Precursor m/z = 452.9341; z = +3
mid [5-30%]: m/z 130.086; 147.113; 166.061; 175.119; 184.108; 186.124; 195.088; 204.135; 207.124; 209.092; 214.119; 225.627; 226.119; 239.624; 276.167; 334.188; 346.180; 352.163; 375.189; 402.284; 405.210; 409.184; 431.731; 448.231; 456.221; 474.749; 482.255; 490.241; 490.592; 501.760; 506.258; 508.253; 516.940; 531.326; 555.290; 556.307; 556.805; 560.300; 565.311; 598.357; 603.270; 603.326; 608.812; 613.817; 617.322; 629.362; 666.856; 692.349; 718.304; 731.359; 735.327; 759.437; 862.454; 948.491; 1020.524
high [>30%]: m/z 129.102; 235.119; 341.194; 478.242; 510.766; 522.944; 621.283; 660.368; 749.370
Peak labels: 147.113 (y(1)), 402.284 (y(3)), 531.326 (y(4)), 660.368 (y(5)), 759.437 (y(6)), 565.311 (y(9)^2+), 629.362 (y(10)^2+), 598.357 (b(5)), 129.102 (y(1)-H2O), 130.086 (y(1)-NH3), 556.307 (y(9)-H2O^2+), 556.805 (y(9)-NH3^2+)
Best hit: VKQELVEEVRK [fairly high, 90%]
Mods: none
Chemical formula: C59H105N17O19
Error: +2.4 ppm
Share of listed intensity explained: 20%
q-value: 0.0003
Precursor neutral mass: 1355.780 Da
Order taken from the database: Q3-L5, V9-R10
Another precursor seems to contribute: DKPHVNVGTIGHVDHGK (4+, m/z 453.24): 204.135 (y(2)), 341.194 (y(3)), 456.221 (y(4)), 478.242 (b(4)), 555.290 (y(5)), 692.349 (y(6)), 749.370 (y(7)), 862.454 (y(8)), 948.491 (b(9)), 1020.524 (y(10))

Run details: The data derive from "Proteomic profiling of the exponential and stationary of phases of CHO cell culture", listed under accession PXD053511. Sample organism: Cricetulus griseus. Recorded for this sample: strain: CHO-K1GS (non-antibody producing); material: cell pellet; medium: CD FortiCHO with 4 mM L-glutamine; treatment: cycloheximide before harvest; dose: 100 µg/ml for 5 min; time: 96 h (exponential phase). Protease used: trypsin. Spectra from Orbitrap Eclipse, fragmentation method HCD.